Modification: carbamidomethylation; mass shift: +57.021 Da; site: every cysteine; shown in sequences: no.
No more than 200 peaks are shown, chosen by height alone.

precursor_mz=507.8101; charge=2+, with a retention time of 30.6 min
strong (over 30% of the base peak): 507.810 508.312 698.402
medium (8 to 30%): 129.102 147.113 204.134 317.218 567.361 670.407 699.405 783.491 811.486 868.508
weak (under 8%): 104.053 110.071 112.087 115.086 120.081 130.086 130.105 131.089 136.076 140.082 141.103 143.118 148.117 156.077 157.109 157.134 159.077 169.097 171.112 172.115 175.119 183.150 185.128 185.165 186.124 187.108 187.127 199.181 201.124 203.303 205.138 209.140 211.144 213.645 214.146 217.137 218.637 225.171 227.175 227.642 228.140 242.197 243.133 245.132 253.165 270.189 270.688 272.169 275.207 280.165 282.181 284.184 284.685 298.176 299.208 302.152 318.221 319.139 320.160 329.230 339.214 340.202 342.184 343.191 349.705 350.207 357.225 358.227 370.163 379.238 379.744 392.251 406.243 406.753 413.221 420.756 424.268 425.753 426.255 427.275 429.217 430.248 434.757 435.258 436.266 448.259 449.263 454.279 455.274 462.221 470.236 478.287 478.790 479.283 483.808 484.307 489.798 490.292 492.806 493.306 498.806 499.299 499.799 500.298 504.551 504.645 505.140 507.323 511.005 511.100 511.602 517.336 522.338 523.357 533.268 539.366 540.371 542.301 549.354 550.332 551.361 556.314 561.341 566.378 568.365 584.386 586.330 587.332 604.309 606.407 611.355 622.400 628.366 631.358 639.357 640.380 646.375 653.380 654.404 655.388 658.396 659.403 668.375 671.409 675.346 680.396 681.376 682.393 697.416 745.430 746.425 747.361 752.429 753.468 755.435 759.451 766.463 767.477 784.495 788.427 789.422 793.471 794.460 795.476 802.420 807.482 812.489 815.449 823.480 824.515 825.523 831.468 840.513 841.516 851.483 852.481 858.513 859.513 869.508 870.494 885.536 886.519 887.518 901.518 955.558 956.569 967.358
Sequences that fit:
1. RLSPIMLGK | very strong
Theoretical neutral mass: 1013.6056 Da
Precursor mass error: +0.1 ppm
Intensity explained: 92%
Order taken from the database: none
Interpreted peaks: 104.053 [immonium M], 112.087 [immonium R-NH3], 129.102 [y(1)-H2O], 130.086 [y(1)-NH3], 130.105 [y(1)-H2O+i], 131.089 [y(1)-NH3+i], 143.118 [LG-CO internal], 147.113 [y(1)], 148.117 [y(1)+i], 171.112 [LG internal], 172.115 [LG internal+i], 183.150 [PI-CO internal], 186.124 [y(2)-H2O], 187.108 [y(2)-NH3], 187.127 [y(2)-H2O+i], 201.124 [LS internal], 204.134 [y(2)], 205.138 [y(2)+i], 211.144 [PI internal], 217.137 [IM-CO internal], 218.637 [b(4)-H2O(2+)], 227.642 [b(4)(2+)], 242.197 [a(2)], 245.132 [IM internal], 253.165 [b(2)-NH3], 280.165 [LSP-H2O internal], 284.184 [b(5)(2+)], 284.685 [b(5)(2+)+i], 298.176 [LSP internal], 299.208 [y(3)-H2O], 302.152 [MLG internal], 317.218 [y(3)], 318.221 [y(3)+i], 329.230 [a(3)], 339.214 [b(3)-H2O], 340.202 [b(3)-NH3], 342.184 [PIM internal], 349.705 [b(6)(2+)], 350.207 [b(6)(2+)+i], 357.225 [b(3)], 358.227 [b(3)+i], 406.243 [b(7)(2+)], 420.756 [y(8)-H2O(2+)], 425.753 [b(8)-H2O(2+)], 426.255 [b(8)-H2O(2+)+i], 429.217 [SPIM internal], 430.248 [y(4)-H2O], 434.757 [b(8)(2+)], 435.258 [b(8)(2+)+i], 436.266 [b(4)-H2O], 448.259 [y(4)], 449.263 [y(4)+i], 454.279 [b(4)], 498.806 [precursor-H2O(2+)], 499.299 [precursor-NH3(2+)], 499.799 [precursor-NH3(2+)+i], 500.298 [precursor-NH3(2+)+2i], 507.810 [precursor(2+)], 508.312 [precursor(2+)+i], 539.366 [a(5)], 540.371 [a(5)+i], 549.354 [b(5)-H2O], 550.332 [b(5)-NH3], 561.341 [y(5)], 567.361 [b(5)], 568.365 [b(5)+i], 658.396 [y(6)], 659.403 [y(6)+i], 670.407 [a(6)], 671.409 [a(6)+i], 680.396 [b(6)-H2O], 681.376 [b(6)-NH3], 698.402 [b(6)], 699.405 [b(6)+i], 745.430 [y(7)], 783.491 [a(7)], 784.495 [a(7)+i], 793.471 [b(7)-H2O], 794.460 [b(7)-NH3], 811.486 [b(7)], 812.489 [b(7)+i], 840.513 [a(8)], 841.516 [a(8)+i], 851.483 [b(8)-NH3], 852.481 [b(8)-NH3+i], 858.513 [y(8)], 859.513 [y(8)+i], 868.508 [b(8)], 869.508 [b(8)+i]

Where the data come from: Sample conditions: run type: standard. Frag. method: HCD. No biological sample was used; the peptides were synthesised.